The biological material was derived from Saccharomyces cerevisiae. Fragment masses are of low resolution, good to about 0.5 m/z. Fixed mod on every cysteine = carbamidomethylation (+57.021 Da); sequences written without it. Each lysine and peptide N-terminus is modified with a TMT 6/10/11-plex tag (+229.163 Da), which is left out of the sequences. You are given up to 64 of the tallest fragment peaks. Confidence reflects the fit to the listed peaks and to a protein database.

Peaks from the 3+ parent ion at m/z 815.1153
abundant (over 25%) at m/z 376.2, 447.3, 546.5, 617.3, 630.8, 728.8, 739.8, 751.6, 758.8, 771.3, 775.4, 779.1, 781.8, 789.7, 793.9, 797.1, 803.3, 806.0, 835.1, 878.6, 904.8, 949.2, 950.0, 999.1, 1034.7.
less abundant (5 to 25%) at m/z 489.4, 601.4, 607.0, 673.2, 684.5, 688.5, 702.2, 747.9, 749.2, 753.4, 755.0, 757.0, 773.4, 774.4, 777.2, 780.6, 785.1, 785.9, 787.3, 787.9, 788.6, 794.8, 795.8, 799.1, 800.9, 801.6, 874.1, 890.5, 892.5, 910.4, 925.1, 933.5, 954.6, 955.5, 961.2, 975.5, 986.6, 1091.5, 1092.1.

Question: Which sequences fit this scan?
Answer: ESNFLIDFLM[+15.9949]GGVSAAVAK
Chance of being right: 99%

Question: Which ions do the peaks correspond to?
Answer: 376.2 (y1+), 447.3 (y2+), 546.5 (y3+), 617.3 (y4+), 688.5 (y5+), 757.0 (b11++), 775.4 (y6+), 785.9 (b12++), 835.1 (b13++), 878.6 (b14++), 933.5 (b6+ or y16-H2O++), 949.2 (b16++), 999.1 (b17++), 1034.7 (b18++)

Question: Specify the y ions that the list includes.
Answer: y1, y2, y3, y4, y5 and y6.

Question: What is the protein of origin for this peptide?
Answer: ADP,ATP carrier protein 2 (PET9, P18239), residues 20 to 38.

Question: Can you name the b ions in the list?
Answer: b11, b12, b13, b14, b16, b17 and b18.

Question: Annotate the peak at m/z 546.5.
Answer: What appears at m/z 546.5 is y3+, namely the last 3 residues (VAK), charge 1+.